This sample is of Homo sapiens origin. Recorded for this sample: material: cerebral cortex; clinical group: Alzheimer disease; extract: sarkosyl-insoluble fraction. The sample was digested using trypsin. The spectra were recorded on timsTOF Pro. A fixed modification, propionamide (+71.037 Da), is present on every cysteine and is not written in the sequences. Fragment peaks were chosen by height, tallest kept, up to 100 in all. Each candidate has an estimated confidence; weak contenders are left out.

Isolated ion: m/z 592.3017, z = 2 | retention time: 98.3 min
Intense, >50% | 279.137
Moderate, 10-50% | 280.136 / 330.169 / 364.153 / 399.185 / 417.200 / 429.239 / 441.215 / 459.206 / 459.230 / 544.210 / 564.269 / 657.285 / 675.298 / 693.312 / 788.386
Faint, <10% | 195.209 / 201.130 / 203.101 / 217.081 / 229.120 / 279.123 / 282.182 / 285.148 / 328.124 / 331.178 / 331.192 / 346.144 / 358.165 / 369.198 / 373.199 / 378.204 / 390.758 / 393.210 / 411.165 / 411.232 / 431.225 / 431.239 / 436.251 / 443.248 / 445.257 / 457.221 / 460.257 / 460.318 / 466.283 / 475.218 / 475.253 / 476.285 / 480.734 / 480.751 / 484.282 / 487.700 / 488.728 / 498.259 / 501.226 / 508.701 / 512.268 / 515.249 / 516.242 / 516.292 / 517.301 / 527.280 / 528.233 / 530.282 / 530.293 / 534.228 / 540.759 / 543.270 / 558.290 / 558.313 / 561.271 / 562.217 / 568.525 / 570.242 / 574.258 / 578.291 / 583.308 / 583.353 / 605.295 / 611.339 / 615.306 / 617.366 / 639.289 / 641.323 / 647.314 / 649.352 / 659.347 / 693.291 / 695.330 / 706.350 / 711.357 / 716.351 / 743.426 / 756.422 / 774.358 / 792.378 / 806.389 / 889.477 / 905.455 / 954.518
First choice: EFSITDLVPY
ID confidence: 0.98
Other candidates: -
Mods: none
Calculated monoisotopic mass: 1182.5809 Da
Error: +6.7 ppm
Intensity explained: 36%
Bonds covered: 5 of 9
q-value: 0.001
Species: Homo sapiens
Measured neutral mass: 1182.589 Da
Explained peaks: y2 (279.137) | y3 (378.204) | b3 (364.153) | b5 (578.291) | b6 (693.312) | b7 (806.389) | b8 (905.455) | y8-H2O (889.477) | b3-H2O (346.144) | b4-H2O (459.230) | b6-H2O (675.298) | b7-H2O (788.386) | internal-ITD (330.169) | internal-SITD (417.200) | internal-TDLV (429.239)